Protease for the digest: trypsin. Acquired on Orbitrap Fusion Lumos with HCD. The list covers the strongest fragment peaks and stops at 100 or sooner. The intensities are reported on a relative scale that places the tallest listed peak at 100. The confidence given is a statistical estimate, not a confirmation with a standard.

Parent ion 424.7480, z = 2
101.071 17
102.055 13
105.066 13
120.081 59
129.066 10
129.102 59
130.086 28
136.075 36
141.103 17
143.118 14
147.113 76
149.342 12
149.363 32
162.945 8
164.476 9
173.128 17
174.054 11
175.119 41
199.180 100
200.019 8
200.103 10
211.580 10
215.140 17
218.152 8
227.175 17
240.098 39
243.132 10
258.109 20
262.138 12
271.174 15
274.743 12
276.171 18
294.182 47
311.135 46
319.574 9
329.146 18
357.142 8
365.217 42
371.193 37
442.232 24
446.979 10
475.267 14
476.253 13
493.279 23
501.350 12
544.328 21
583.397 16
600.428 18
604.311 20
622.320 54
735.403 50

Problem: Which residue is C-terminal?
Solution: That is lysine (K).

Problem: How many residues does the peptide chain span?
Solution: 7 residues in total.

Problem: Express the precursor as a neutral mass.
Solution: It is 847.481 Da, since (m/z − 1.00728) × 2 gives that value.

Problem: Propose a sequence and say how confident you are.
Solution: ILEQAFK 0.99

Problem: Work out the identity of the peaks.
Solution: immonium Q (101.071); immonium E (102.055); immonium F (120.081); y1-18 (129.102); y1-17 (130.086); y1 (147.113); a2 (199.180); internal-QA (200.103); internal-LE-28 (215.140); b2 (227.175); internal-EQ-18 (240.098); internal-LE (243.132); internal-EQ (258.109); y2-18 (276.171); y2 (294.182); internal-EQA-18 (311.135); internal-EQA (329.146); y3 (365.217); internal-LEQ (371.193); internal-LEQA (442.232); y4-18 (475.267); y4-17 (476.253); y4 (493.279); y5-18 (604.311); y5 (622.320); y6 (735.403)

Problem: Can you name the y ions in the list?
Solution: y1, y2, y3, y4, y5 and y6.